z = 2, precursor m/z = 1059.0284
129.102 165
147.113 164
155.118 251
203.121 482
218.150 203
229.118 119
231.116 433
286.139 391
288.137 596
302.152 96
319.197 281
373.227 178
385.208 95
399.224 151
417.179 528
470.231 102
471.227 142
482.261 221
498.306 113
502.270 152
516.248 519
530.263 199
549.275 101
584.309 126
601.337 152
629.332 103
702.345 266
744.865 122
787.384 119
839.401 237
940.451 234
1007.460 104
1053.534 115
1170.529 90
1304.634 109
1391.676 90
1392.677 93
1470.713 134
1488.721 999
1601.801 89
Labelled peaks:
* 147.11 = y_1 +K
* 218.15 = y_2 +A
* 319.20 = y_3 +T
* 482.26 = y_4 +Y
* 702.35 = y_6 +GY
* 839.40 = y_7 +H
* 940.45 = y_8 +T
* 1053.53 = y_9 +L
* 1304.63 = y_12 +GGH
* 1391.68 = y_13 +S
* 1488.72 = y_14 +P
* 744.87 = y_14^2
* 1601.80 = y_15 +L
* 231.12 = b_2 +VM
* 288.14 = b_3 +G
* 516.25 = b_5 +LD
* 629.33 = b_6 +L
* 129.10 = y_1-H2O
* 1470.71 = y_14-H2O
* 203.12 = a_2
* 601.34 = a_6
* 229.12 = internal-LD
* 286.14 = internal-GLD
* 302.15 = internal-MGL
* 399.22 = internal-GLDL
* 417.18 = internal-MGLD
* 549.28 = internal-PSGGHL
* 1392.68 = y_13 iso1
ID: VMGLDLPSGGHLTHGYYTAK (99%)
PTMs: none | Molecular formula: C95H145N25O28S | Calculated monoisotopic mass: 2116.0412 Da | Mass error: +0.5 ppm | Explained intensity: 81% | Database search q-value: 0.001

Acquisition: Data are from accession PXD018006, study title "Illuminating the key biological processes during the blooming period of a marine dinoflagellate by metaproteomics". The sample originates from Prorocentrum donghaiense. Recorded for this sample: material: cells (field phytoplankton); setting: coastal sea, dinoflagellate bloom area; extract: tryptic peptides, high-pH reversed-phase fraction. Enzyme: trypsin. Fragmentation: HCD; instrument: Q Exactive HF.